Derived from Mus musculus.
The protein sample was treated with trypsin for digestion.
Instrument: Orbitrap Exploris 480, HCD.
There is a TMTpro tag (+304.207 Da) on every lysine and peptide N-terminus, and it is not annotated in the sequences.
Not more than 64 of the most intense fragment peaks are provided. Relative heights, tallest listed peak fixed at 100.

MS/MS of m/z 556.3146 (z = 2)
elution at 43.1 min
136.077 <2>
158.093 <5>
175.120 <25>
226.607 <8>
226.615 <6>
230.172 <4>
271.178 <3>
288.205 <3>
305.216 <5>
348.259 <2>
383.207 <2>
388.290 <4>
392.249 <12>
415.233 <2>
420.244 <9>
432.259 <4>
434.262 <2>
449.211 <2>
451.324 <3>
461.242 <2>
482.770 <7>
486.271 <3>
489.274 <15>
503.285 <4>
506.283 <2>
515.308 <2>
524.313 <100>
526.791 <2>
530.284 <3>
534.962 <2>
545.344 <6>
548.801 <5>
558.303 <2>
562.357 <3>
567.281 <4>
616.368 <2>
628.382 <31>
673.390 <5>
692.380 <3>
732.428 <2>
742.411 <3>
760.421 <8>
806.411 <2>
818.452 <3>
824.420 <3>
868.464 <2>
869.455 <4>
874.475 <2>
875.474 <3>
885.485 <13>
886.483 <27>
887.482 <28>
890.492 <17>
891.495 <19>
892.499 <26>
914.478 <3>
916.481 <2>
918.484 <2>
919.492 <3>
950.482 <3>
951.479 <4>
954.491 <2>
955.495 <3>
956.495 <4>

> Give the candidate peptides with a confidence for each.
DM(+15.99)LGSLR (0.99)

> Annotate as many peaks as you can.
p-CH4SO^2+ (524.313), y_6-CH4SO (628.382), y_1 (175.120), a_1 (392.249), b_1 (420.244), b_5-CH4SO (760.421), y_5 (545.344), whole tag (305.216), y_1-NH3 (158.093), b_4-CH4SO (673.390), b_2-CH4SO (503.285), y_4 (432.259), b_2 (567.281), y_6 (692.380), y_2-NH3 (271.178), b_6-H2O (919.492), y_2 (288.205), b_5 (824.420), b_3-CH4SO (616.368), y_4-NH3 (415.233), b_5-H2O (806.411)

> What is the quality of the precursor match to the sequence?
Computed m/z 556.3087, giving +10.7 ppm error.

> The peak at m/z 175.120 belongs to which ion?
m/z 175.120 is y_1: the last residue (R), charge 1+.

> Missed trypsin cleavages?
None.